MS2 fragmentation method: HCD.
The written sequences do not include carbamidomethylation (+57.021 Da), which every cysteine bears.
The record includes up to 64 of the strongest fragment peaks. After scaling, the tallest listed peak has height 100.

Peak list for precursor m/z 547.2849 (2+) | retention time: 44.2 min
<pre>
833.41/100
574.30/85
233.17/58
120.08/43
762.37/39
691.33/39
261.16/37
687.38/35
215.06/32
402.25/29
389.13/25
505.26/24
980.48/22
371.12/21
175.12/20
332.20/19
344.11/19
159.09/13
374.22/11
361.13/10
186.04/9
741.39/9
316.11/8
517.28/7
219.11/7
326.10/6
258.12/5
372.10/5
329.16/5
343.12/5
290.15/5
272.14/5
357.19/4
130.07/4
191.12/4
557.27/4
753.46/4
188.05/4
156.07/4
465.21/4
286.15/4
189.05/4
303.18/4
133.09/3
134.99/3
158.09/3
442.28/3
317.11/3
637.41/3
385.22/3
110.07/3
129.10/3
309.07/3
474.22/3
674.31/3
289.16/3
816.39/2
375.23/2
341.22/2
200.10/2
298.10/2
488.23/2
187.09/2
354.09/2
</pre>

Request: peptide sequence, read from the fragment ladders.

The precursor at m/z 547.2849, charge 2+, has a neutral mass of 1092.555 Da.

y fragments, read from the C-terminus, starting with one water and one proton (19.018):
y1 175.12: +156.10 = R
y2 303.18: +128.06 = Q
y3 374.22: +71.04 = A
y4 505.26: +131.04 = M
y5 691.33: +186.07 = W
y6 762.37: +71.04 = A
y7 833.41: +71.04 = A
y8 980.48: +147.07 = F
From: last y ion; to: whole peptide (MH+); difference: 113.08 = L/I

Take a proton (1.007) as the start and read the b series from the N-terminus:
b2 261.16: +260.15 = possibly F + L/I (order not shown)
b3 332.20: +71.04 = A

IFAAWMAQR is the matched peptide, and its calculated mass is 1092.554 Da. The steps do not tell L from I, so the letters chosen there are not shown by the ladders.

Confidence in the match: very high
Ion assignments:
- 175.12: y1
- 303.18: y2
- 374.22: y3
- 505.26: y4
- 691.33: y5
- 762.37: y6
- 833.41: y7
- 980.48: y8
- 261.16: b2
- 332.20: b3
- 158.09: y1-17
- 286.15: y2-17
- 357.19: y3-17
- 488.23: y4-17
- 674.31: y5-17
- 816.39: y7-17
- 233.17: a2
- 191.12: int FA-28
- 200.10: int AQ
- 219.11: int FA
- 258.12: int AW
- 290.15: int FAA
- 329.16: int AAW
- 120.08: Imm-F
- 159.09: Imm-W